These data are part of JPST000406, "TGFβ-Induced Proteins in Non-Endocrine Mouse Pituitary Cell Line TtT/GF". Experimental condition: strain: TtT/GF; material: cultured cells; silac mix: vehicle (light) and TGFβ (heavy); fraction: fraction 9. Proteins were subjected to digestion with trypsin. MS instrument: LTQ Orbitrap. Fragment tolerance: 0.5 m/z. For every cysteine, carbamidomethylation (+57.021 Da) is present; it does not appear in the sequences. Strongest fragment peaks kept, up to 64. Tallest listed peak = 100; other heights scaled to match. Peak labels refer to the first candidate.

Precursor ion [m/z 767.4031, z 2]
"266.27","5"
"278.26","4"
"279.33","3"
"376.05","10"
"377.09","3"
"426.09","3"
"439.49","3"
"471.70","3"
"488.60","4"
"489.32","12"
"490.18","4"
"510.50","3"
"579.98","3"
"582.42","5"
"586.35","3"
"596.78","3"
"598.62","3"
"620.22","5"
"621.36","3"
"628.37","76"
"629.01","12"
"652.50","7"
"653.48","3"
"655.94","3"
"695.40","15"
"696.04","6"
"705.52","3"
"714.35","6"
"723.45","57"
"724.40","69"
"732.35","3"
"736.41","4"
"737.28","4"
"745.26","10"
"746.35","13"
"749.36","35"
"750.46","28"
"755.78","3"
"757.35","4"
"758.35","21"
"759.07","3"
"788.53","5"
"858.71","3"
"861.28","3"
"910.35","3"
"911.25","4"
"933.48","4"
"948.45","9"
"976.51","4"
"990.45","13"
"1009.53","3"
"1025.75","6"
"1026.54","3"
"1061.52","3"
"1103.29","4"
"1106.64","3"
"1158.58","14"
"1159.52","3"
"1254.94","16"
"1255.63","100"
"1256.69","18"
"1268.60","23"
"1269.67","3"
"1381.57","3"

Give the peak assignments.
266.27	y(2) +LK[Label:13C(6)]
746.35	y(6)
948.45	y(8) +SD
1061.52	y(9) +I
1158.58	y(10) +P
579.98	y(10)^2
1255.63	y(11) +P
628.37	y(11)^2
695.40	y(12)^2 +K[Label:13C(6)]
376.05	b(4)
586.35	b(6) +PI
788.53	b(8) +SD
1268.60	b(12)
1381.57	b(13) +L
758.35	p-H2O^2
377.09	b(4)+i
1159.52	y(10)+i
1256.69	y(11)+i
1269.67	b(12)+i

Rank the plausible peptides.
SGK[Label:13C(6)]PPISDMFSDLK[Label:13C(6)]
How sure: almost certain